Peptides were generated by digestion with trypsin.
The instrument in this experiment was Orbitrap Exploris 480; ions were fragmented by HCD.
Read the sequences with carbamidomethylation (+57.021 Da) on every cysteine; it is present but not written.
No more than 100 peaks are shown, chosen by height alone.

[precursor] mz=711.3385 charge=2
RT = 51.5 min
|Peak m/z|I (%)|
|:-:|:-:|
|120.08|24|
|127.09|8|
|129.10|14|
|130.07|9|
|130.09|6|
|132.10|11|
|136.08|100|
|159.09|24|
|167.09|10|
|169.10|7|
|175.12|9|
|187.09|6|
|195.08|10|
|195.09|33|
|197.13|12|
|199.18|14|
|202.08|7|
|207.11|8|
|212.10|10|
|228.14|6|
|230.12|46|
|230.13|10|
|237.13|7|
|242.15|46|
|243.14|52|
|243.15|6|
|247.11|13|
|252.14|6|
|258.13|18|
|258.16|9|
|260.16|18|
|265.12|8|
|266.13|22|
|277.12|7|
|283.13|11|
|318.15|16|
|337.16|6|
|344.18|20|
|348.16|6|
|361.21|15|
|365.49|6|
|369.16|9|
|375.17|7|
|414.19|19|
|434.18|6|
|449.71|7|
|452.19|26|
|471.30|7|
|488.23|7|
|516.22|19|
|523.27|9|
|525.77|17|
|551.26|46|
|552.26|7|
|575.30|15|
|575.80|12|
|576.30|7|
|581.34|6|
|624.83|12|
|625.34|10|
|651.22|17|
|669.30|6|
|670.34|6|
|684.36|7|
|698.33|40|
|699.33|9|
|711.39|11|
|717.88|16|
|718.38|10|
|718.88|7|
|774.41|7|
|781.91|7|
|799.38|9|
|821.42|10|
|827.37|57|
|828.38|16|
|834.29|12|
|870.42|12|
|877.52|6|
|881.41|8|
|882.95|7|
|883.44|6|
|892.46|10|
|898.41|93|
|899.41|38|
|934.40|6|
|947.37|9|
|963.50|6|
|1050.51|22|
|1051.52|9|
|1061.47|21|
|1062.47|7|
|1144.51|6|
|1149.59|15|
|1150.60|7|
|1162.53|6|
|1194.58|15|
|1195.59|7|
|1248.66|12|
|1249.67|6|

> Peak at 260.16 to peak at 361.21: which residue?
It works out to 101.05, which fits threonine (T) (residue mass 101.05).

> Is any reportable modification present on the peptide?
Nope.

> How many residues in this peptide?
It has 13 residues.

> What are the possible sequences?
GHAADVFEAYTQL
Est. probability: 0.99

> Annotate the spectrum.
- 120.08: imm. F
- 132.10: y1
- 136.08: imm. Y
- 167.09: a2
- 195.09: b2
- 212.10: internal TQ-H2O
- 230.12: internal TQ
- 237.13: internal YT-CO
- 242.15: y2-H2O
- 243.14: y2-NH3
- 247.11: internal YT-H2O
- 260.16: y2
- 265.12: internal YT
- 266.13: b3
- 277.12: internal FE
- 337.16: b4
- 344.18: y3-NH3
- 348.16: internal FEA
- 361.21: y3
- 414.19: b8^2
- 434.18: b5-H2O
- 449.71: b9^2
- 452.19: b5
- 523.27: a6
- 551.26: b6
- 552.26: b6 isotope
- 698.33: b7
- 699.33: b7 isotope
- 799.38: a8
- 827.37: b8
- 828.38: b8 isotope
- 870.42: a9
- 898.41: b9
- 899.41: b9 isotope
- 1061.47: b10
- 1062.47: b10 isotope
- 1144.51: b11-H2O
- 1162.53: b11

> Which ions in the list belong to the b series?
b2, b3, b4, b5, b6, b7, b8, b9, b10 and b11.

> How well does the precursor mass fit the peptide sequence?
Error in ppm: +0.1 (calculated m/z 711.3384).

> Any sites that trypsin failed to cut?
Missed cleavages: none.

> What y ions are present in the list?
y1, y2 and y3.